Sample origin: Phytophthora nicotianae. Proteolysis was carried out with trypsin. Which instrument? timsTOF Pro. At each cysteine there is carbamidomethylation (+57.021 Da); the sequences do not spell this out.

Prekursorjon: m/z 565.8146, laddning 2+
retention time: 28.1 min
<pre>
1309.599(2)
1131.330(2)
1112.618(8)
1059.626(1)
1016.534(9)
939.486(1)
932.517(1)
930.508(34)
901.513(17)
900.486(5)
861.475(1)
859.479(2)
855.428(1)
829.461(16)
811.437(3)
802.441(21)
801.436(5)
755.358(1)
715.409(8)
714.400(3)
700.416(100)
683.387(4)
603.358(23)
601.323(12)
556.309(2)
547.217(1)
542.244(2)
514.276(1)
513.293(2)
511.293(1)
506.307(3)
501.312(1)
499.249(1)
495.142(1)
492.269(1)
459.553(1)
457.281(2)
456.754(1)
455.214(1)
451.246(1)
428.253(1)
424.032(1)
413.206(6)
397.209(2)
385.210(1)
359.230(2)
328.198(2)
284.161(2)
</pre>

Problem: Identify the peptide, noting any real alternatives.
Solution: SLTEPPFIAR
Chance of being right: 0.99

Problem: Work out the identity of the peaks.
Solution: 700.416 (y6) | 930.508 (y8) | 603.358 (y5) | 829.461 (y7) | 413.206 (b4-H2O) | 683.387 (y6-NH3) | 506.307 (y4) | 811.437 (y7-H2O) | 513.293 (y9-H2O++) | 284.161 (b3-H2O) | 456.754 (y8-H2O++)

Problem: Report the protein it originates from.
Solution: RER1 protein (AM587_10004258, A0A0W8DNW9), residues 602 to 611; number of other genes with the same peptide: 1.

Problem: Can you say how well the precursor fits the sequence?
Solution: The expected m/z is 565.8139, making the error +1.3 ppm.